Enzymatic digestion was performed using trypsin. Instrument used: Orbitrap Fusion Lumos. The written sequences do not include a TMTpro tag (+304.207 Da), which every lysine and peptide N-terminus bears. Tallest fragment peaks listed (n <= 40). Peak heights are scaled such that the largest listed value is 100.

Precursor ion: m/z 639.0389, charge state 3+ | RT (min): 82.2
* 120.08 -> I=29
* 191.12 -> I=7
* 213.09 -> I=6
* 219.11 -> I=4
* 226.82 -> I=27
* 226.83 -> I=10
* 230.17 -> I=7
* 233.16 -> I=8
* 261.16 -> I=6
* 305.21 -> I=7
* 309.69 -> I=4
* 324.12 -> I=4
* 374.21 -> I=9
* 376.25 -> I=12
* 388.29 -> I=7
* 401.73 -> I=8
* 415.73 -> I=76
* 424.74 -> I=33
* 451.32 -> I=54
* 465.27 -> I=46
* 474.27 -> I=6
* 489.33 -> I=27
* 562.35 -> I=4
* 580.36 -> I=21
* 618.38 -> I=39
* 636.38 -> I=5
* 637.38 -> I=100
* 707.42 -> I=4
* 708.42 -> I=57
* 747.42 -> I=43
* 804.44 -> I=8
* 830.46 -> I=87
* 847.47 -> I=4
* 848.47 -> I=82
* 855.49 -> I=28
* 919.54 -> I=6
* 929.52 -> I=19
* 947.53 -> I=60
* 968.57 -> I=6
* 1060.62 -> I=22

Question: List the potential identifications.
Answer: ALEETVLFAGQ[Deamidated]K
ID confidence: confident, 99%
Could also be: n/a

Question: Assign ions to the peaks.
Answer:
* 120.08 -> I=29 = imm. F
* 191.12 -> I=7 = int(FA-CO)
* 213.09 -> I=6 = ?
* 219.11 -> I=4 = int(FA)
* 226.82 -> I=27 = ?
* 226.83 -> I=10 = ?
* 230.17 -> I=7 = ?
* 233.16 -> I=8 = int(LF-CO)
* 261.16 -> I=6 = int(LF)
* 305.21 -> I=7 = cleaved tag
* 309.69 -> I=4 = ?
* 324.12 -> I=4 = ?
* 374.21 -> I=9 = ?
* 376.25 -> I=12 = b1+
* 388.29 -> I=7 = ?
* 401.73 -> I=8 = ?
* 415.73 -> I=76 = ?
* 424.74 -> I=33 = ?
* 451.32 -> I=54 = y1+
* 465.27 -> I=46 = ?
* 474.27 -> I=6 = ?
* 489.33 -> I=27 = b2+
* 562.35 -> I=4 = y2-H2O+
* 580.36 -> I=21 = y2+
* 618.38 -> I=39 = b3+
* 636.38 -> I=5 = ?
* 637.38 -> I=100 = y3+
* 707.42 -> I=4 = ?
* 708.42 -> I=57 = y4+
* 747.42 -> I=43 = b4+
* 804.44 -> I=8 = ?
* 830.46 -> I=87 = b5-H2O+
* 847.47 -> I=4 = ?
* 848.47 -> I=82 = b5+
* 855.49 -> I=28 = y5+
* 919.54 -> I=6 = a6+
* 929.52 -> I=19 = b6-H2O+
* 947.53 -> I=60 = b6+
* 968.57 -> I=6 = y6+
* 1060.62 -> I=22 = b7+

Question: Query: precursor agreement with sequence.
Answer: Theory gives m/z 639.0393; the error is then -0.5 ppm.